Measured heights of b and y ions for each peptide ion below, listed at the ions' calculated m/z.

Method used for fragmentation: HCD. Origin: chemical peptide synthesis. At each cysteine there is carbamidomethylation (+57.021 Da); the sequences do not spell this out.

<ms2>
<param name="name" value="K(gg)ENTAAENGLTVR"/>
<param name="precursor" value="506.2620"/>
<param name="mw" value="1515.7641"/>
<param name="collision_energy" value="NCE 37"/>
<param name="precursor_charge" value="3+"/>
<mass>175.119 274.187 372.188 375.235 488.319 545.341 587.278 622.299 658.315 659.383 729.353 788.426 858.395 859.463</mass>
<intensity>839 200 220 999 350 909 480 80 270 759 280 280 80 240</intensity>
<annotation>"y1" "y2" "b2" "y3" "y4" "y5" "b4" "b11^2" "b5" "y6" "b6" "y7" "b7" "y8"</annotation>
</ms2>

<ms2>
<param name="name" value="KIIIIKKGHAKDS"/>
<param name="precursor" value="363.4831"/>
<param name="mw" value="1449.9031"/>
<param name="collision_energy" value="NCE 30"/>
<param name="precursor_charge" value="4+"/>
<mass>106.050 221.077 242.186 279.138 307.648 328.526 349.172 355.270 366.221 371.696 403.915 420.209 435.743 441.610 468.354 492.285 548.827 551.877 557.268 605.369 614.289 742.384 870.479 983.563</mass>
<intensity>170 170 191 106 21 64 213 319 106 276 170 298 999 149 191 787 787 64 85 298 319 404 213 64</intensity>
<annotation>"y1" "y2" "b2" "y5^2" "y6^2" "y9^3" "y3" "b3" "y10^3" "y7^2" "y11^3" "y4" "y8^2" "y12^3" "b4" "y9^2" "y10^2" "b10^2" "y5" "y11^2" "y6" "y7" "y8" "y9"</annotation>
</ms2>

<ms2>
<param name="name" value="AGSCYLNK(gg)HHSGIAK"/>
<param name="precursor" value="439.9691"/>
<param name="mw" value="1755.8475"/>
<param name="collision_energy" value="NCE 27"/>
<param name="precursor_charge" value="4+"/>
<mass>129.066 147.113 216.098 218.150 306.677 369.200 375.206 376.129 388.255 406.895 461.249 475.287 496.275 513.909 514.593 537.588 539.192 543.604 553.297 562.611 609.839 612.346 641.791 691.370 749.405 770.360 771.386 1105.586</mass>
<intensity>160 120 30 70 90 20 100 30 30 30 100 100 120 20 430 70 40 390 500 380 539 130 30 999 90 110 350 20</intensity>
<annotation>"b2" "y1" "b3" "y2" "y6^2" "y9^3" "y7^2" "b4" "y4" "y10^3" "y11^3" "y5" "y8^2" "b13^3" "y12^3" "b14^3" "b5" "y13^3" "y9^2" "y14^3" "y10^2" "y6" "b10^2" "y11^2" "y7" "b13^2" "y12^2" "y9"</annotation>
</ms2>

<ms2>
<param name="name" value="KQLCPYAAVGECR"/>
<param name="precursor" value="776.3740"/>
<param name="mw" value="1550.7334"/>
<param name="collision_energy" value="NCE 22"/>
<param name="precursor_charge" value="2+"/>
<mass>257.161 335.150 370.245 521.214 530.276 591.755 620.282 648.297 691.319 712.326 762.356 861.429 1022.472 1031.534 1182.503 1217.598 1295.587 1423.646</mass>
<intensity>120 210 170 220 470 70 160 420 190 679 120 110 999 130 420 210 509 140</intensity>
<annotation>"b2" "y2" "b3" "y4" "b4" "y10^2" "y5" "y11^2" "y6" "y12^2" "y7" "b7" "y9" "b9" "y10" "b11" "y11" "y12"</annotation>
</ms2>

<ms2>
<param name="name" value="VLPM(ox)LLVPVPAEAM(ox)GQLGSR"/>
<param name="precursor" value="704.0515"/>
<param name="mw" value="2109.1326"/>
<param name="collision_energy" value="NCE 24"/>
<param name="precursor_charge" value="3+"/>
<mass>175.119 213.160 319.172 382.690 418.208 432.257 482.729 566.774 570.332 617.337 664.835 683.416 714.369 764.372 770.911 782.484 835.409 879.537 949.497 964.452 978.606 1006.039 1035.489 1132.542 1328.663</mass>
<intensity>30 130 70 20 50 70 20 999 240 110 110 140 190 140 20 280 80 30 50 80 160 30 50 250 40</intensity>
<annotation>"y1" "b2" "y3" "y7^2" "y8^2" "y4" "y9^2" "y11^2" "b5" "y6" "y13^2" "b6" "y14^2" "y7" "y15^2" "b7" "y8" "b8" "y18^2" "y9" "b9" "y19^2" "y10" "y11" "y13"</annotation>
</ms2>

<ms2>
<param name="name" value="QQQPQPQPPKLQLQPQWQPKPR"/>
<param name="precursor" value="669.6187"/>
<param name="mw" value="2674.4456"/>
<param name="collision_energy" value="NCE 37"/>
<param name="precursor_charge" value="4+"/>
<mass>175.119 249.163 257.124 272.172 385.183 400.267 497.319 518.788 610.294 614.356 625.378 811.457 872.504 921.031 939.516 1036.569 1164.627 1277.711 1405.770</mass>
<intensity>233 117 250 233 100 67 949 216 133 117 183 566 133 899 117 999 117 67 100</intensity>
<annotation>"y1" "y4^2" "b2" "y2" "b3" "y3" "y4" "y8^2" "b5" "y15^3" "y5" "y6" "y14^2" "y15^2" "y7" "y8" "y9" "y10" "y11"</annotation>
</ms2>

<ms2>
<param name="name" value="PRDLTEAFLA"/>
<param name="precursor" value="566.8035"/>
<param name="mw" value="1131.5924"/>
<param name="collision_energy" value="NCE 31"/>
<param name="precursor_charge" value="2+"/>
<mass>203.139 254.161 356.685 369.188 392.203 465.738 482.272 583.320 712.362 783.400 930.468 1043.552</mass>
<intensity>210 20 60 20 190 20 20 30 200 709 999 20</intensity>
<annotation>"y2" "b2" "b6^2" "b3" "b7^2" "b8^2" "b4" "b5" "b6" "b7" "b8" "b9"</annotation>
</ms2>

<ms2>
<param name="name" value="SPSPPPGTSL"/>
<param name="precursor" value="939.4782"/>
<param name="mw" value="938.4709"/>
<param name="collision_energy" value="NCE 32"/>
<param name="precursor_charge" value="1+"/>
<mass>185.092 272.124 369.177 466.230 474.256 571.309 668.361 721.352 755.393</mass>
<intensity>50 20 50 50 110 619 999 20 70</intensity>
<annotation>"b2" "b3" "b4" "b5" "y5" "y6" "y7" "b8" "y8"</annotation>
</ms2>

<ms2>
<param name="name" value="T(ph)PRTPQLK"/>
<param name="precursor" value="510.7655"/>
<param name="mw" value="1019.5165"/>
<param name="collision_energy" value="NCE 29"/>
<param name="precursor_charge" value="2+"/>
<mass>147.113 260.197 420.259 485.308 586.356 761.334 874.418</mass>
<intensity>80 50 999 20 10 20 10</intensity>
<annotation>"y1" "y2" "y7^2" "y4" "y5" "b6" "b7"</annotation>
</ms2>

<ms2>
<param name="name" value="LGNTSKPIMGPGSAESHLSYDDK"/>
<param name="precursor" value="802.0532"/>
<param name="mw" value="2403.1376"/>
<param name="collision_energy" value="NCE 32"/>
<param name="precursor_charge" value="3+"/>
<mass>147.113 171.113 262.140 285.156 377.167 386.203 439.206 473.235 482.722 540.230 601.330 620.821 626.278 627.262 654.789 698.383 703.315 731.826 740.346 797.346 811.467 832.907 877.405 889.449 902.415 942.508 964.437 966.462 999.529 1009.978 1060.502 1072.010 1093.480 1146.034 1164.517 1251.549 1308.570 1405.623 1440.715 1462.645 1593.685 1803.822</mass>
<intensity>300 180 999 260 200 180 110 130 90 190 210 50 70 689 40 60 370 370 400 210 200 100 350 40 529 170 410 140 280 50 90 90 290 110 200 160 190 290 60 340 170 100</intensity>
<annotation>"y1" "b2" "y2" "b3" "y3" "b4" "y7^2" "b5" "y8^2" "y4" "b6" "b13^2" "y11^2" "y5" "y12^2" "b7" "y13^2" "y14^2" "y6" "y15^2" "b8" "b17^2" "y7" "b18^2" "y17^2" "b9" "y8" "y18^2" "b10" "y19^2" "y20^2" "b21^2" "y9" "y22^2" "y10" "y11" "y12" "y13" "b15" "y14" "y15" "y17"</annotation>
</ms2>

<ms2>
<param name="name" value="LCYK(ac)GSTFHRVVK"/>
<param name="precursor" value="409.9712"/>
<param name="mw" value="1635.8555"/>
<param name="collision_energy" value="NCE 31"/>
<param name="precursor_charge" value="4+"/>
<mass>147.113 173.128 246.181 274.122 304.149 319.708 325.191 332.660 345.250 393.243 400.900 437.185 443.767 487.283 501.351 515.793 600.846 607.291 638.410 682.378 785.478 886.526 1030.579</mass>
<intensity>390 20 110 999 40 310 30 20 40 280 30 140 300 160 210 699 310 20 519 90 210 40 70</intensity>
<annotation>"y1" "y3^2" "y2" "b2" "b4^2" "y5^2" "y8^3" "b5^2" "y3" "y6^2" "y10^3" "b3" "y7^2" "y8^2" "y4" "y9^2" "y10^2" "b4" "y5" "y11^2" "y6" "y7" "y9"</annotation>
</ms2>

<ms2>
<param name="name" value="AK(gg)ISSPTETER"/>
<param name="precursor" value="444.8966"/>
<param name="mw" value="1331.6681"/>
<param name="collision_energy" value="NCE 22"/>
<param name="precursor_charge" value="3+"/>
<mass>175.119 203.108 267.630 301.169 304.162 314.182 349.695 366.680 400.219 405.209 410.196 427.266 464.740 510.254 514.298 534.252 601.330 631.323 635.299 698.383 732.352 799.431 819.384 906.416 928.473</mass>
<intensity>70 20 20 20 60 210 60 999 80 450 80 100 10 50 90 819 759 20 470 30 240 60 50 30 10</intensity>
<annotation>"y1" "y3^2" "y4^2" "b5^2" "y2" "b2" "b6^2" "y6^2" "b7^2" "y3" "y7^2" "b3" "b8^2" "y9^2" "b4" "y4" "b5" "y10^2" "y5" "b6" "y6" "b7" "y7" "y8" "b8"</annotation>
</ms2>